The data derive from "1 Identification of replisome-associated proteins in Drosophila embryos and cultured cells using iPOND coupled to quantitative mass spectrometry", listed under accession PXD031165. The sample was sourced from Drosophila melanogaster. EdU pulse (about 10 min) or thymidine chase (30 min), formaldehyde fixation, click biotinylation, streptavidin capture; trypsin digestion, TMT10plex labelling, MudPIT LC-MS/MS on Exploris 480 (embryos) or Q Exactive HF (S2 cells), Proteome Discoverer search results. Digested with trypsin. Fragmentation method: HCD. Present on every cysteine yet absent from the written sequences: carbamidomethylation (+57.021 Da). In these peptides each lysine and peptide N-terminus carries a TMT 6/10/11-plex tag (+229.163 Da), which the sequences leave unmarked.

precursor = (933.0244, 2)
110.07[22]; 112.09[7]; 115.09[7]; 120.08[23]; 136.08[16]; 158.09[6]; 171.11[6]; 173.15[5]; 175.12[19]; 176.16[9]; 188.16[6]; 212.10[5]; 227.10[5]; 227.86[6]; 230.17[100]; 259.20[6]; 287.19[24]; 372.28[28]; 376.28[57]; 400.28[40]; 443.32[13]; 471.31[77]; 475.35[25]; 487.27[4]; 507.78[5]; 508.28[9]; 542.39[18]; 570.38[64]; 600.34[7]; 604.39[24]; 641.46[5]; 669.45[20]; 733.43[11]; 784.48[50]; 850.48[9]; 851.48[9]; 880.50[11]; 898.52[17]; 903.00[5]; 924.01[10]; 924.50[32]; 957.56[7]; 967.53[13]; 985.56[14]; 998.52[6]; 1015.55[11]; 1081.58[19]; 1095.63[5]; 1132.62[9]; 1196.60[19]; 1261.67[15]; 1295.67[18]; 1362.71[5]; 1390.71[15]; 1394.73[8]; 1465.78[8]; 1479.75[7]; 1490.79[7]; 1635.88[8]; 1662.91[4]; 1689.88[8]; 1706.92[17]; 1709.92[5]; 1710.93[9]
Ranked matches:
1) GLAVVDNSFQ[Deamidated]EVK (almost certain)
Modifications: deamidation on Q10
Elemental formula: C78[13C]8H139N17[15N]2O26
Monoisotopic mass: 1864.0348 Da
Mass error: -0.3 ppm
Intensity explained: 73%
Bond coverage: 12 of 12
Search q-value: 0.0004
Organism: Drosophila melanogaster
Order not fixed by the main ion series: none
Ions assigned:
mz,ion
120.08,Imm-F
171.11,internal AV
230.17,intact tag
259.20,a1
287.19,b1
372.28,a2
376.28,y1
400.28,b2
443.32,a3
471.31,b3
475.35,y2
542.39,a4
570.38,b4
604.39,y3
641.46,a5
669.45,b5
733.43,y4
784.48,b6
880.50,y5
898.52,b7
924.01,parent-H2O^2
957.56,a8
967.53,y6
985.56,b8
1081.58,y7
1132.62,b9
1196.60,y8
1261.67,b10
1295.67,y9
1362.71,a11
1390.71,b11
1394.73,y10
1465.78,y11